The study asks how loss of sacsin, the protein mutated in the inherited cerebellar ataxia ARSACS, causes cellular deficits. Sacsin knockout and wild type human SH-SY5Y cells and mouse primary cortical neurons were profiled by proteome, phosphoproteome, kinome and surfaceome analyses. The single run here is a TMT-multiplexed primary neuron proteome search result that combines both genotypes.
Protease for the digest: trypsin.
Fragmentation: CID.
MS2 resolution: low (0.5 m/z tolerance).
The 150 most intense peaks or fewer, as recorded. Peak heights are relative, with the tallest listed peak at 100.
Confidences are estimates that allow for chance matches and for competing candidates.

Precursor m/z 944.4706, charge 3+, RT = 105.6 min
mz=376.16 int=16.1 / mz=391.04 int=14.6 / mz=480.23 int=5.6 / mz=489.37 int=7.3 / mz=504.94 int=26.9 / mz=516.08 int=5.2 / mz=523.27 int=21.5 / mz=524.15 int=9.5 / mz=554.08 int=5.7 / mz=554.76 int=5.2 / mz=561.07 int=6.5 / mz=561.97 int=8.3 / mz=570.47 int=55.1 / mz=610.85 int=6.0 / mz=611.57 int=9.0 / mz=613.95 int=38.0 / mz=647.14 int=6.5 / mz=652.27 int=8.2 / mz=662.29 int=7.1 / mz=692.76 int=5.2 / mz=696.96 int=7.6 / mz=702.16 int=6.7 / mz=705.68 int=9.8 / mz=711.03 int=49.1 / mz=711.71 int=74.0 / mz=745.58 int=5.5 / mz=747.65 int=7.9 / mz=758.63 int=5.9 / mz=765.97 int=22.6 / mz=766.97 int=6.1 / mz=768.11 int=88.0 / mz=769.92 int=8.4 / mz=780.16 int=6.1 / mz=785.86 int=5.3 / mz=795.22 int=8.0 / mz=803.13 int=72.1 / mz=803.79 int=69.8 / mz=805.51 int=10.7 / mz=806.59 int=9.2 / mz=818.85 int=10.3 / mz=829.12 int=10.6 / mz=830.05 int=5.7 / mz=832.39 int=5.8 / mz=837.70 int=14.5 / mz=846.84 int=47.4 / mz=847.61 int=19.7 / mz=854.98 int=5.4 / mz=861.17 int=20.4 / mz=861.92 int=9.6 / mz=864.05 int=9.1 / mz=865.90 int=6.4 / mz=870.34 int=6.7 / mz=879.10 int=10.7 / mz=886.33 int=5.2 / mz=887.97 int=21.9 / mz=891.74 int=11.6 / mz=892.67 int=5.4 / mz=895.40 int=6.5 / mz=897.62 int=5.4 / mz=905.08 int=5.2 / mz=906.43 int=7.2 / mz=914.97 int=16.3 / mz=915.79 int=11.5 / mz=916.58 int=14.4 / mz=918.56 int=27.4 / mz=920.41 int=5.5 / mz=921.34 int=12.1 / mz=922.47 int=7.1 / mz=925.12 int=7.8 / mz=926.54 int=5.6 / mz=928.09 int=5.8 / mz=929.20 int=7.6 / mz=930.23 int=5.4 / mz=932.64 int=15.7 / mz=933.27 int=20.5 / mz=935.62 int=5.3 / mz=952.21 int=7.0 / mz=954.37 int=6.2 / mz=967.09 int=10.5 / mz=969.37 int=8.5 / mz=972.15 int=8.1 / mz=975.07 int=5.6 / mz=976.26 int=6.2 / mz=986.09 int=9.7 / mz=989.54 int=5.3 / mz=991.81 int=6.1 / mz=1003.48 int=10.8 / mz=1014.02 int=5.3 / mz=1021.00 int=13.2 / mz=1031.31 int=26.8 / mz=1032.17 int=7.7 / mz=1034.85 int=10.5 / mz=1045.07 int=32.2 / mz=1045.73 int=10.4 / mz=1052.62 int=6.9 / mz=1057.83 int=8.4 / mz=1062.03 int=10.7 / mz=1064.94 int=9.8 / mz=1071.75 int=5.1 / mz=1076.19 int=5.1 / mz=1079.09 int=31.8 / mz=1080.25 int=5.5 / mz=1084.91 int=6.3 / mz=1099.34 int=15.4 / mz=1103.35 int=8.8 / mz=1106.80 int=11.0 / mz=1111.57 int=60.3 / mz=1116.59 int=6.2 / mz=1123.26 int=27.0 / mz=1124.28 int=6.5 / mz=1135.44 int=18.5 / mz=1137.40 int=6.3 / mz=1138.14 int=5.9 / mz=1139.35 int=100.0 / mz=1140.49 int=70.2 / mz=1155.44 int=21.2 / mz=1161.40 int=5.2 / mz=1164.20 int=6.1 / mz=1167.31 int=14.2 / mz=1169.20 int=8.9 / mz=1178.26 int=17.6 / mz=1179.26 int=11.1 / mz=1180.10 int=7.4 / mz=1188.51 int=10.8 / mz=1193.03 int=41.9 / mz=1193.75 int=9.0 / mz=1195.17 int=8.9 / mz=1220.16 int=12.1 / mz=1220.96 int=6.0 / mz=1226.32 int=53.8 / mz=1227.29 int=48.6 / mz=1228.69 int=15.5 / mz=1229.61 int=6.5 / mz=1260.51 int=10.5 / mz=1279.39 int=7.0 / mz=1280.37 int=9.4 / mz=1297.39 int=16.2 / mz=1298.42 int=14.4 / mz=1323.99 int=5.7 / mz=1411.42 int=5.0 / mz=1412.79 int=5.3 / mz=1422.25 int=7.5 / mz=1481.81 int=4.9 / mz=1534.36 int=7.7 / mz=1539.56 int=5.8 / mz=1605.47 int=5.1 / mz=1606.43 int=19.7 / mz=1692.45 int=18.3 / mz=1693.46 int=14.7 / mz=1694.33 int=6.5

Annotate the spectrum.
[(376.16, "y1 +K[+229.1629]"), (523.27, "y2 +F"), (652.27, "y3 +E"), (1139.35, "y7"), (570.47, "y7(2+)"), (1226.32, "y8 +S"), (613.95, "y8(2+)"), (1297.39, "y9 +A"), (705.68, "y10(2+) +L"), (1539.56, "y11 +E"), (986.09, "y15(2+)"), (861.17, "b5"), (1031.31, "b7 +GL"), (1178.26, "b8 +F"), (711.71, "b10(2+) +NE"), (768.11, "b11(2+) +L"), (1605.47, "b12 +A"), (803.13, "b12(2+)"), (1692.45, "b13 +S"), (846.84, "b13(2+)"), (1228.69, "b19(2+)"), (1280.37, "y9-NH3"), (1161.40, "b8-NH3"), (837.70, "b13-H2O(2+)"), (1155.44, "y18-H2O(2+) or b18(2+)"), (524.15, "y2 isotope"), (1032.17, "b7 isotope"), (1140.49, "y7 isotope"), (1179.26, "b8 isotope"), (1227.29, "y8 isotope"), (1298.42, "y9 isotope"), (1693.46, "b13 isotope")]

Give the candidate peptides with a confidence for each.
[+229.1629]-NC[+57.0215]EEVGLFNELASPFENEFK[+229.1629]
Est. probability: 99%